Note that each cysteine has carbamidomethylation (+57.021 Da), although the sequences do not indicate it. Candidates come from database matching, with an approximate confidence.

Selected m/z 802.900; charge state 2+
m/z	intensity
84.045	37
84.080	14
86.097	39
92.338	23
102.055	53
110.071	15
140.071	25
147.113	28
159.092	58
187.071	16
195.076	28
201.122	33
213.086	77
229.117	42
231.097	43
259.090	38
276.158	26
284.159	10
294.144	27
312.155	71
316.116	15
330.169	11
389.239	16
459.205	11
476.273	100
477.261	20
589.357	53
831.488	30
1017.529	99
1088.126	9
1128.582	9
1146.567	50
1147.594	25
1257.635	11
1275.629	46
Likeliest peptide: ETVEEGEEIISLEK
Assignment confidence: high
Modifications: none
Formula: C68H113N15O29
Intensity explained: 77%
Taxon: Mus musculus
Observed mass: 1603.785 Da
Stretches of unproven order: E1-T2, G6-E7, E8-I9
Assignments:
84.045	37	immonium E-H2O
84.080	14	immonium K-NH3
86.097	39	immonium L/I
92.338	23	none
102.055	53	a1
110.071	15	none
140.071	25	none
147.113	28	y1
159.092	58	none
187.071	16	EG internal
195.076	28	none
201.122	33	TV internal
213.086	77	b2-H2O
229.117	42	VE internal
231.097	43	b2
259.090	38	none
276.158	26	y2
284.159	10	none
294.144	27	none
312.155	71	b3-H2O
316.116	15	EEG internal
330.169	11	b3
389.239	16	y3
459.205	11	b4
476.273	100	y4
477.261	20	none
589.357	53	y5
831.488	30	y7
1017.529	99	y9
1088.126	9	none
1128.582	9	y10-H2O
1146.567	50	y10
1147.594	25	none
1257.635	11	y11-H2O
1275.629	46	y11

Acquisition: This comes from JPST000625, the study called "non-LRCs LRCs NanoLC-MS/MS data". Organism of origin: Mus musculus. The sample: material: neural progenitor cells (CD133+CD24–), lateral ganglionic eminence; genotype: Tet-on H2B-GFP transgenic; treatment: doxycycline pulse at E9.5; time: embryonic day 17.5. Digested with trypsin. The measurements were made on Q Exactive.